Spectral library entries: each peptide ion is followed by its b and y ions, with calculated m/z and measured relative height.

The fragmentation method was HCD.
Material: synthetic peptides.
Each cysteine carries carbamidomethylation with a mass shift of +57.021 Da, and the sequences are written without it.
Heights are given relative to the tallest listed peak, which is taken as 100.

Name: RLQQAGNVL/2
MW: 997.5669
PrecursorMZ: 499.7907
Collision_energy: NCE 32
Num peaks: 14
132.102 12 y1
231.170 7 y2
263.658 6 b4++
270.192 2 b2
299.177 8 b5++
327.688 3 b6++
384.709 2 b7++
398.251 11 b3
434.243 14 b8++
526.310 20 b4
597.347 18 b5
654.368 20 b6
768.411 100 b7
867.480 12 b8

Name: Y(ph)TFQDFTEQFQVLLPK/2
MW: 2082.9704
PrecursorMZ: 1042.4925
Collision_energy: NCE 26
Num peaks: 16
244.166 100 y2
345.085 6 b2
357.250 37 y3
470.334 21 y4
620.212 8 b4
697.461 8 y6
735.239 10 b5
796.920 6 y13++
844.529 11 y7
972.588 10 y8
1101.630 22 y9
1202.678 34 y10
1349.746 34 y11
1464.773 38 y12
1614.651 8 b12
1727.735 7 b13

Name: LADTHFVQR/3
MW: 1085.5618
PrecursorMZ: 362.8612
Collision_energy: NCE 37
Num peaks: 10
175.119 35 y1
185.128 2 b2
303.178 12 y2
343.690 25 y5++
394.214 2 y6++
402.246 35 y3
549.314 100 y4
686.373 18 y5
787.421 5 y6
902.448 1 y7

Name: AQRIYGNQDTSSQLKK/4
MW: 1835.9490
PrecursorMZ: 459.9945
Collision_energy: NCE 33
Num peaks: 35
147.113 63 y1
178.606 18 b3++
194.650 1 y3++
200.103 20 b2
235.148 5 b4++
258.679 1 y4++
275.208 54 y2
302.195 20 y5++
316.679 2 b5++
345.190 3 b6++
345.711 37 y6++
356.204 100 b3
388.292 40 y3
396.235 47 y7++
402.212 16 b7++
453.748 39 y8++
466.241 9 b8++
469.288 76 b4
516.350 19 y4
517.777 11 y9++
523.754 3 b9++
546.625 5 y14+++
574.799 8 y10++
589.311 7 y15+++
603.382 67 y5
632.352 36 b5
684.841 5 y12++
689.373 49 b6
690.414 88 y6
791.462 41 y7
803.416 36 b7
906.489 27 y8
931.474 3 b8
1034.548 4 y9
1046.501 2 b9

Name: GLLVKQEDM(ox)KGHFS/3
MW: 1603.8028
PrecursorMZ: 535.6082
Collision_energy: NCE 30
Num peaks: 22
106.050 5 y1
171.113 35 b2
253.118 24 y2
284.197 34 b3
361.668 31 y6++
383.265 7 b4
390.177 4 y3
419.182 6 y7++
447.199 7 y4
547.732 8 y9++
575.294 8 y5
611.780 69 y10++
639.419 2 b6
661.314 74 y11++
676.853 46 b12++
717.856 100 y12++
722.329 8 y6
768.461 5 b7
837.356 4 y7
883.488 15 b8
966.399 7 y8
1094.457 7 y9

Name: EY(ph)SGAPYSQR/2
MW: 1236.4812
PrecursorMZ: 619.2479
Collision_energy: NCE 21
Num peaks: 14
175.119 2 y1
303.178 3 y2
325.666 1 y5++
373.080 8 b2
390.210 11 y3
460.112 3 b3
517.133 2 b4
553.273 3 y4
588.170 16 b5
650.326 100 y5
721.363 4 y6
778.384 7 y7
848.286 1 b7
865.416 13 y8

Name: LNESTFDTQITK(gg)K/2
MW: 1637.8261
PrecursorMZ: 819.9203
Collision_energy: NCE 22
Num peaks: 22
147.113 23 y1
228.134 51 b2
357.177 52 b3
389.251 24 y2
444.209 27 b4
490.298 65 y3
603.382 24 y4
641.836 25 y10++
692.325 20 b6
706.357 83 y11++
731.441 15 y5
763.378 85 y12++
807.352 27 b7
832.489 47 y6
947.516 79 y7
1036.458 12 b9
1094.584 100 y8
1149.542 26 b10
1195.632 61 y9
1282.664 78 y10
1411.706 38 y11
1492.728 13 b12

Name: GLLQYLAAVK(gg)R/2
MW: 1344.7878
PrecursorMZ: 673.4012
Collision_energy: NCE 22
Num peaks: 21
171.113 6 b2
175.119 16 y1
284.197 24 b3
412.255 21 b4
417.257 28 y2
516.325 32 y3
531.806 33 y8++
575.319 36 b5
587.362 64 y4
588.348 63 y9++
644.890 7 y10++
658.399 100 y5
688.403 40 b6
759.440 29 b7
771.484 74 y6
830.477 19 b8
929.545 18 b9
934.547 71 y7
1062.605 24 y8
1171.683 9 b10
1175.690 2 y9